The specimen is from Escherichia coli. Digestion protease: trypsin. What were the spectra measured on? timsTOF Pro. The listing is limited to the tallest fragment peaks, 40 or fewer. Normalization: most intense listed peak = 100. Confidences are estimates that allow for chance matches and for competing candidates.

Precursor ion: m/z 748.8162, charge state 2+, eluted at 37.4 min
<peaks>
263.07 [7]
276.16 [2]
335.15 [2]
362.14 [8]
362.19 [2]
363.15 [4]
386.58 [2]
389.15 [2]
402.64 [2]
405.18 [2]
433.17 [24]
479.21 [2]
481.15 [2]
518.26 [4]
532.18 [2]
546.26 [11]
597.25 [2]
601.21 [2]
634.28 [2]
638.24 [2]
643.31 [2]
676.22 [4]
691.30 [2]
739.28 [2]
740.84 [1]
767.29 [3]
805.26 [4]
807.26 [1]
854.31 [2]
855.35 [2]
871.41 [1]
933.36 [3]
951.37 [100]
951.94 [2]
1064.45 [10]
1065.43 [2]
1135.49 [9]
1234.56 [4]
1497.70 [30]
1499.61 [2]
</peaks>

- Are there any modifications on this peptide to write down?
  Yes (oxidation on M2 and carbamidomethylation on C10).

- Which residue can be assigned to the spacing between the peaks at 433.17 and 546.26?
  gap=113.09; residue=leucine or isoleucine (L/I); residue mass=113.08

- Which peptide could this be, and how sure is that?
  DM[Oxidation]VAIPSESC[Carbamidomethyl]DEK
How sure: firm, 99%

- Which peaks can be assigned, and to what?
  276.16 → y2 +EK
638.24 → y5 +SC[Carbamidomethyl]D
767.29 → y6 +E
854.31 → y7 +S
951.37 → y8 +P
1064.45 → y9 +I
1135.49 → y10 +A
1234.56 → y11 +V
691.30 → y12 2+ +M[Oxidation]
263.07 → b2 +DM[Oxidation]
362.14 → b3 +V
433.17 → b4 +A
546.26 → b5 +I
643.31 → b6 +P
933.36 → y8-H2O
405.18 → a4
518.26 → a5
676.22 → int. PSESC[Carbamidomethyl]D